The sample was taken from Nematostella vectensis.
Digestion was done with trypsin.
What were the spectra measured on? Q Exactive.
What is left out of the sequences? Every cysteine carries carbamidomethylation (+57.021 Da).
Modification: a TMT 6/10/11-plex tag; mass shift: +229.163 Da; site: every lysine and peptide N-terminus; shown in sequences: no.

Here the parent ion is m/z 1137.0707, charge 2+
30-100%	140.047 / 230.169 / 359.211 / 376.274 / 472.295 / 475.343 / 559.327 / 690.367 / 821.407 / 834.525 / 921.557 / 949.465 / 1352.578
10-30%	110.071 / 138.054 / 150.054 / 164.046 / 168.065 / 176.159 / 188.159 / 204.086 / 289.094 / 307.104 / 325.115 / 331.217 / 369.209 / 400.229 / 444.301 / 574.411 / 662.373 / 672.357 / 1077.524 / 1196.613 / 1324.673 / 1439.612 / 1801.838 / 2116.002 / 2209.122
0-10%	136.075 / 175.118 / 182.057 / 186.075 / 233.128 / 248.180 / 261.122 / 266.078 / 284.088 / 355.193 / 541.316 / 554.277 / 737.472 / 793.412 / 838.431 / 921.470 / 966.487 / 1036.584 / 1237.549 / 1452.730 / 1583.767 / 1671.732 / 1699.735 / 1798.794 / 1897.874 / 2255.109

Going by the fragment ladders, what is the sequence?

The precursor has m/z 1137.0707 and charge 2+, which gives a neutral mass of 2272.127 Da.

Starting from water plus a proton (19.018), the y series reads from the C-terminus:
y1 376.274: +357.256 = K(+229.16)
y2 475.343: +99.069 = V
y3 574.411: +99.068 = V
y4 737.472: +163.061 = Y
y5 834.525: +97.053 = P
y6 921.557: +87.032 = S
y7 1036.584: +115.027 = D
y8 1196.613: +160.029 = C(+57.02)
y9 1324.673: +128.060 = Q
y10 1452.730: +128.057 = Q
y11 1583.767: +131.037 = M
y13 1801.838: +218.071 = a gap consistent with A + M(+15.99), or M + S
MH+ - last y ion: 471.30 = a gap consistent with E + L/I, after taking off the terminal +229.16

Stepping through the b ions from the N-terminus, beginning from a proton (1.007):
b1 359.211: +358.204 = E with the terminal +229.16
b2 472.295: +113.084 = L/I
b3 559.327: +87.032 = S
b4 690.367: +131.040 = M
b5 821.407: +131.040 = M
b6 949.465: +128.058 = Q
b7 1077.524: +128.059 = Q
b8 1237.549: +160.025 = C(+57.02)
b9 1352.578: +115.029 = D
b10 1439.612: +87.034 = S
b12 1699.735: +260.123 = a gap consistent with L/I + M(+15.99), or P + Y
b13 1798.794: +99.059 = V
b14 1897.874: +99.080 = V
Spacing between the final b ion and MH+ minus water: 357.25 = K(+229.16)

The match is the peptide EISMMQQCDSPYVVK. Its calculated mass is 2272.131 Da. Telling L from I takes more than these masses.

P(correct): 99%
What each peak is:
376.274 → y1
475.343 → y2
574.411 → y3
737.472 → y4
834.525 → y5
921.557 → y6
1036.584 → y7
1196.613 → y8
1324.673 → y9
1452.730 → y10
1583.767 → y11
1801.838 → y13
359.211 → b1
472.295 → b2
559.327 → b3
690.367 → b4
821.407 → b5
949.465 → b6
1077.524 → b7
1237.549 → b8
1352.578 → b9
1439.612 → b10
1699.735 → b12
1798.794 → b13
1897.874 → b14
541.316 → b3-H2O
672.357 → b4-H2O
331.217 → a1
444.301 → a2
662.373 → a4
793.412 → a5
921.470 → a6
1671.732 → a12
233.128 → internal PY-CO
261.122 → internal PY
289.094 → internal QC
136.075 → Imm-Y
230.169 → cleaved tag